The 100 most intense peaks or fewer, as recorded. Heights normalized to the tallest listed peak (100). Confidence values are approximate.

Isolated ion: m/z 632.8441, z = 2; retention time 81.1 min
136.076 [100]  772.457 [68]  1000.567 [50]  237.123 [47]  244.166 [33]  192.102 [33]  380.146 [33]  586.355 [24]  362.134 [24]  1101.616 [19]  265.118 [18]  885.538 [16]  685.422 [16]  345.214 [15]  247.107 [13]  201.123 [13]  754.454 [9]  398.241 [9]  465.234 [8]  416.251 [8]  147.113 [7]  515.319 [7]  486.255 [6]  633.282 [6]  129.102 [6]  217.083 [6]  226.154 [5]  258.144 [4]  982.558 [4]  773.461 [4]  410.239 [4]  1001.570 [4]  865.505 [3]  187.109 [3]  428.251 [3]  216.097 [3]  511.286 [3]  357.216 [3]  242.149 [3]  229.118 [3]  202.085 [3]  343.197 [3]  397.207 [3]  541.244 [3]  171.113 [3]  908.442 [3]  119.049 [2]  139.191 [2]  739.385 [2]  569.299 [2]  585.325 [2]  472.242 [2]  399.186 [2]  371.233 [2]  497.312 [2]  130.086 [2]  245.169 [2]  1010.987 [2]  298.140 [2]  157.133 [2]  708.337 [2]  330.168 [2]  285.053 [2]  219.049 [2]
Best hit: YTDDKVSVIPK
Conf.: 0.99
Mods: none; Elemental formula: C57H93N13O19; From protein: Uncharacterized protein YNL165W (YNL165W, P53891); Position in protein: 313-323; Species: Saccharomyces cerevisiae; Residues whose order the peaks leave open: D4-V8
Assigned peaks: y1-18 at 129.102, y1-17 at 130.086, Imm-Y at 136.076, y1 at 147.113, int(VS) at 187.109, int(TD) at 217.083, y2-18 at 226.154, a2 at 237.123, y2 at 244.166, y2 iso1 at 245.169, b2-18 at 247.107, b2 at 265.118, int(DKV) at 343.197, b3-18 at 362.134, b3 at 380.146, y8 at 885.538, b8 at 908.442, y9-18 at 982.558, y9 at 1000.567, y9 iso1 at 1001.570, y10 at 1101.616

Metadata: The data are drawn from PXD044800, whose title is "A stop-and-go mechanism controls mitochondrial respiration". Sample: Saccharomyces cerevisiae. Proteins were digested with trypsin. MS used: Orbitrap Exploris 480.